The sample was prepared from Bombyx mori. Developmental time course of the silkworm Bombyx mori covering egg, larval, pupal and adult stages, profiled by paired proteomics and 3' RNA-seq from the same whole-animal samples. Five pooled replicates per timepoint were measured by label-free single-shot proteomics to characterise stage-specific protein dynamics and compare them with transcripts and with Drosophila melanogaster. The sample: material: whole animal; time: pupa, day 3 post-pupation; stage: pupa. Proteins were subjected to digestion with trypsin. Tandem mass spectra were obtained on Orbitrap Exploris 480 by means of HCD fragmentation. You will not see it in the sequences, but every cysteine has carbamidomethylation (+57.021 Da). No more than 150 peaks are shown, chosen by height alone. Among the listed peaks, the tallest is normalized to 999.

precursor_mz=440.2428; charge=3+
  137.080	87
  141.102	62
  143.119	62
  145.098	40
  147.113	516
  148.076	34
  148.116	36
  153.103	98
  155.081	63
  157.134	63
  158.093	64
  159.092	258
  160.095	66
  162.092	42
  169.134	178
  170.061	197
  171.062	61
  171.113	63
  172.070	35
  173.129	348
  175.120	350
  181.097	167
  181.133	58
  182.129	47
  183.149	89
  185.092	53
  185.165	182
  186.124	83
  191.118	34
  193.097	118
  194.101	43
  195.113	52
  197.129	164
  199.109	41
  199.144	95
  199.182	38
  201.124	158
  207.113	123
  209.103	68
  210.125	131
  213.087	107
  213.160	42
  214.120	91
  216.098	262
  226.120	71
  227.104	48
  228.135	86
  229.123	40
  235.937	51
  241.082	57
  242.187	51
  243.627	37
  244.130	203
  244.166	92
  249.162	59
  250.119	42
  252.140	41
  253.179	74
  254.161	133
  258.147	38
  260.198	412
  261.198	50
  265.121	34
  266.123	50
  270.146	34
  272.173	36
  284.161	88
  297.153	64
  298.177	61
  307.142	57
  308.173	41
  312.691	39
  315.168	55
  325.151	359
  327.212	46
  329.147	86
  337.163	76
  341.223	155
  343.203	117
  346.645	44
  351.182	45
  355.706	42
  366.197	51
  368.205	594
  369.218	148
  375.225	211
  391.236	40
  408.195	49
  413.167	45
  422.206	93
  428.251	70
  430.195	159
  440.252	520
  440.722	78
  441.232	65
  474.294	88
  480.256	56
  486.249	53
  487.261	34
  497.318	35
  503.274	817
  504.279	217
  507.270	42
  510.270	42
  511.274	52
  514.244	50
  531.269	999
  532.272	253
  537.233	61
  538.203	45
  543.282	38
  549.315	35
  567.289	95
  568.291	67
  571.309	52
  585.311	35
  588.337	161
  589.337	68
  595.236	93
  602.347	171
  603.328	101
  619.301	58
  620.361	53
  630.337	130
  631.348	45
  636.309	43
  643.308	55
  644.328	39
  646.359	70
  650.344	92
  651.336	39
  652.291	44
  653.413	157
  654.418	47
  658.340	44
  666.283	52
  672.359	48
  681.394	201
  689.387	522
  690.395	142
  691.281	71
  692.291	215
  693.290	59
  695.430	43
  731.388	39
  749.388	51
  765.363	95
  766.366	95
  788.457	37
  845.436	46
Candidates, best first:
- RPNYVTNVDLK (very strong, 99%)
Theoretical neutral mass: 1317.7041 Da
Precursor error: +1.9 ppm
Share of listed intensity explained: 38%
Bond coverage: 9 of 10
Protein match: Uncharacterized protein (101746622, A0A8R2AKZ3)
Protein positions: 12-22
Precursor neutral mass: 1317.707 Da
Residues the ladder does not order: R1-P2
Fragment ions: 147.113: y1+, 260.198: y2+, 375.225: y3+, 474.294: y4+, 588.337: y5+, 689.387: y6+, 788.457: y7+, 254.161: b2+, 368.205: b3+, 531.269: b4+, 630.337: b5+, 731.388: b6+, 366.197: b6++, 845.436: b7+, 242.187: y2-H2O+, 571.309: y5-NH3+, 672.359: y6-NH3+, 351.182: b3-NH3+, 514.244: b4-NH3+, 503.274: a4+, 602.347: a5+, 315.168: int. VTN, 329.147: int. NVD, 430.195: int. TNVD, 148.116: y1+ isotope, 261.198: y2+ isotope, 504.279: a4+ isotope, 532.272: b4+ isotope, 589.337: y5+ isotope, 690.395: y6+ isotope